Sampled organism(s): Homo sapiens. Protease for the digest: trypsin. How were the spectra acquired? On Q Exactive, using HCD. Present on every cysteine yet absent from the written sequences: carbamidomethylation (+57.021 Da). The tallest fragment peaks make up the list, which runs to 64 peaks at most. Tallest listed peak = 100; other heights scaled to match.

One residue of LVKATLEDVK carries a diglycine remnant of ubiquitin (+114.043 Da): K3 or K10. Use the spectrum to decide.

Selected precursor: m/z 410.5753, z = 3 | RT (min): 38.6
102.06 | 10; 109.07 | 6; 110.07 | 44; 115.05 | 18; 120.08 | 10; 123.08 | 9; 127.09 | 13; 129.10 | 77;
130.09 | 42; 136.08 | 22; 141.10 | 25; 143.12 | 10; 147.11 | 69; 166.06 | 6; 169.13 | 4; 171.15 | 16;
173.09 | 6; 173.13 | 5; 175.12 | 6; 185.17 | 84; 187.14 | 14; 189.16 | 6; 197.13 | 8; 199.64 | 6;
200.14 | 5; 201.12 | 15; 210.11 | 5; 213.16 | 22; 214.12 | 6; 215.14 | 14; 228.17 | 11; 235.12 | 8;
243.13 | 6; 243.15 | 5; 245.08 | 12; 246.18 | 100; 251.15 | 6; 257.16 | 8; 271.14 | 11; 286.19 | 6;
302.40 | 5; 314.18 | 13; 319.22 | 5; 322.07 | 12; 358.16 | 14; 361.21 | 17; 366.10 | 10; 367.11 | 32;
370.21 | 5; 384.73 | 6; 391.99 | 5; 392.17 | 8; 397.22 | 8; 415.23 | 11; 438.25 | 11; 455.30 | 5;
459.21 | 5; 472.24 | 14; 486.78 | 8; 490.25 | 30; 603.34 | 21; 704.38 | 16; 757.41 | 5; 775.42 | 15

K3 is the modified position, so the peptide reads LVK(gg)ATLEDVK. For y1 at 147.11, y2 at 246.18 and y4 at 490.25, K3 gives a match and placement on K10 gives none.

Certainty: 0.99
Marked peaks: 246.18 (y2); 185.17 (a2); 129.10 (y1-H2O); 147.11 (y1); 130.09 (y1-NH3); 490.25 (y4); 213.16 (b2); 603.34 (y5); 361.21 (y3); 704.38 (y6); 775.42 (y7); 187.14 (internal TL-CO); 358.16 (internal LED); 215.14 (internal TL); 472.24 (y4-H2O); 314.18 (internal K(gg)A); 245.08 (internal ED); 415.23 (internal K(gg)AT); 228.17 (y2-H2O); 102.06 (imm(E)); 397.22 (internal K(gg)AT-H2O); 197.13 (internal TL-H2O); 243.13 (internal LE); 286.19 (internal K(gg)A-CO); 173.09 (internal AT); 455.30 (b3); 757.41 (y7-H2O); 459.21 (internal TLED)